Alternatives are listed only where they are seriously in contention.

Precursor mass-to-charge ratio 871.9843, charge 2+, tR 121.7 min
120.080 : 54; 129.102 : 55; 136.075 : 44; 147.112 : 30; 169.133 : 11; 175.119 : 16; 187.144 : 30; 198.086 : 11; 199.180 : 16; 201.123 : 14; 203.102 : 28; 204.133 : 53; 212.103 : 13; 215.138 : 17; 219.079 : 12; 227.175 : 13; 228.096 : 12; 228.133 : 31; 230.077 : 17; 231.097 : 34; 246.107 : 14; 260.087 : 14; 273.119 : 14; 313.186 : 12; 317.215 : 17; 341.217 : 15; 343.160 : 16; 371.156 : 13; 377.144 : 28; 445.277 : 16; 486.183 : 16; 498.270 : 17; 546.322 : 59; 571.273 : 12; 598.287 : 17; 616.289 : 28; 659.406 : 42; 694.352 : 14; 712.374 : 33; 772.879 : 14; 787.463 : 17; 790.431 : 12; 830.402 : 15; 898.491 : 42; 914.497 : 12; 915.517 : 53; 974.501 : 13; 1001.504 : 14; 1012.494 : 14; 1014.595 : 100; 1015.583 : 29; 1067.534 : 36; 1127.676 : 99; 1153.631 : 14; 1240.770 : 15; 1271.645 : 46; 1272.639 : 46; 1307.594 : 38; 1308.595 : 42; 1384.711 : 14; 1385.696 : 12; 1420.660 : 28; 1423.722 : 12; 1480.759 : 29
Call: TESANLLVQQLTQLGK, probability 0.99
Explained intensity: 54%
Cleavages seen: 12 of 15
Neutral mass: 1741.954 Da
Order not shown by the fragments: T1-E2, S3-N5
Peaks accounted for:
129.102	y1-H2O
147.112	y1
187.144	int(LT-CO)
199.180	int(LL-CO)
203.102	a2
204.133	y2
215.138	int(LT)
227.175	int(LL)
228.133	int(NL)
231.097	b2
273.119	int(SAN)
317.215	y3
341.217	int(NLL)
371.156	b4-H2O
445.277	y4
486.183	b5-NH3
546.322	y5
598.287	b6-H2O
616.289	b6
659.406	y6
787.463	y7
898.491	y8-NH3
915.517	y8
1014.595	y9
1067.534	b10-NH3
1127.676	y10
1240.770	y11

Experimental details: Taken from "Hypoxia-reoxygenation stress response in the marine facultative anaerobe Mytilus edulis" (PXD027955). The biological material was derived from Mytilus edulis. Sample conditions: material: digestive gland mitochondria; extract: phosphoprotein enrichment; treatment: hypoxia-reoxygenation (10 min anoxia, 15 min reoxygenation). Protein cleavage by trypsin. Spectra from Q Exactive.